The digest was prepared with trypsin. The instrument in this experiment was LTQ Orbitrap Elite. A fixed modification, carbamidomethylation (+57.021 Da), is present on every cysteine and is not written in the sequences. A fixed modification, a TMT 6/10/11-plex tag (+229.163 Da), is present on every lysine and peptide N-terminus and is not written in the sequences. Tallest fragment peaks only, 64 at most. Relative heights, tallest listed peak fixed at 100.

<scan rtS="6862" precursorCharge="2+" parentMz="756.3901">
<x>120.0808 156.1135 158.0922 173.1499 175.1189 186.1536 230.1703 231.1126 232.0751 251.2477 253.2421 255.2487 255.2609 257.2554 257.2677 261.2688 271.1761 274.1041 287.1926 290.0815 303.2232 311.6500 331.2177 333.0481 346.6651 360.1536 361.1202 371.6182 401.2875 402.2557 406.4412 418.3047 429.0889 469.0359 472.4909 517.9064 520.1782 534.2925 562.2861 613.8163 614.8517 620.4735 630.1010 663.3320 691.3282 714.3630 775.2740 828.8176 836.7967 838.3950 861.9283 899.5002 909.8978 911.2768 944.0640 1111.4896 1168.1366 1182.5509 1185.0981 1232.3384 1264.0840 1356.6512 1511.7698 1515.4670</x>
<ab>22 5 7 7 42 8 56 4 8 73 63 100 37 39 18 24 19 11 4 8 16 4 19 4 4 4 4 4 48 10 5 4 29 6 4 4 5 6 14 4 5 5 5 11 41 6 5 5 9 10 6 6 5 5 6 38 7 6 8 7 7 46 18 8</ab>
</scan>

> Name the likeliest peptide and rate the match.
{"TACEFTGDILR": "almost certain"}

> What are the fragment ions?
120.0808 imm. F, 158.0922 y1-NH3, 175.1189 y1, 230.1703 tag ion, 271.1761 y2-NH3, 274.1041 internal TGD, 303.2232 a1, 331.2177 b1, 361.1202 internal ACE, 401.2875 y3, 402.2557 b2, 534.2925 a3, 562.2861 b3, 663.3320 a4, 691.3282 b4, 838.3950 b5, 1111.4896 b8, 1511.7698 prec